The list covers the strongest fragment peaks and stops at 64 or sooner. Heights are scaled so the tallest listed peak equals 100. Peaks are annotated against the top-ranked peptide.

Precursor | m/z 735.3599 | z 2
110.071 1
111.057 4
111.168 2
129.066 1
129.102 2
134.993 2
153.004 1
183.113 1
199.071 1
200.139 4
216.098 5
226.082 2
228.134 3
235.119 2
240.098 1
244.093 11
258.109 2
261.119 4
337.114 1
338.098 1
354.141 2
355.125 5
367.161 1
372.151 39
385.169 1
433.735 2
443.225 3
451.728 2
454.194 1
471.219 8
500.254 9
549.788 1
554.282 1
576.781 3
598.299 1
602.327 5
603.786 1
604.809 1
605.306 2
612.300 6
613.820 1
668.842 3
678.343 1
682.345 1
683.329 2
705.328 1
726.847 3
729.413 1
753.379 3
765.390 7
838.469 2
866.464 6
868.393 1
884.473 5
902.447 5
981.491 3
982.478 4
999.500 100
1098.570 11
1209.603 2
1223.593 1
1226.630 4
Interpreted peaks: 602.327 y5, 765.390 y6 +Y, 902.447 y7 +H, 451.728 y7++, 999.500 y8 +P, 500.254 y8++, 1098.570 y9 +V, 549.788 y9++, 1226.630 y10 +Q, 613.820 y10++, 678.343 y11++ +E, 244.093 b2 +NE, 372.151 b3 +Q, 471.219 b4 +V, 705.328 b6 +PH, 868.393 b7 +Y, 576.781 b9++ +RQ, 1223.593 b10 +A, 612.300 b10++, 668.842 b11++ +L, 981.491 y8-H2O, 982.478 y8-NH3, 1209.603 y10-NH3, 604.809 y10-H2O++, 605.306 y10-NH3++, 226.082 b2-H2O, 354.141 b3-H2O, 355.125 b3-NH3, 454.194 b4-NH3, 603.786 b10-NH3++, 216.098 a2, 443.225 a4, 726.847 precursor-NH3++, 200.139 internal QV-CO, 228.134 internal QV, 235.119 internal PH, 240.098 internal EQ-H2O, 258.109 internal EQ, 554.282 internal PHYR, 682.345 internal PHYRQ, 753.379 internal PHYRQA, 110.071 immonium H
Proposed peptide: NEQVPHYRQALD (high, 99%)
Formula: C63H96N20O21
Error: -0.4 ppm
Explained intensity: 87%
Bonds covered: 10 of 11
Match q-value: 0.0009
Measured neutral mass: 1468.705 Da
Order not shown by the fragments: R8-Q9

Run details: Species in the dataset: Escherichia coli and Homo sapiens. Recorded for this sample: strain: A549; material: cells. Note that the peptides were measured with no protease digestion. Instrument used: Orbitrap Exploris 480. Fragmentation used: HCD.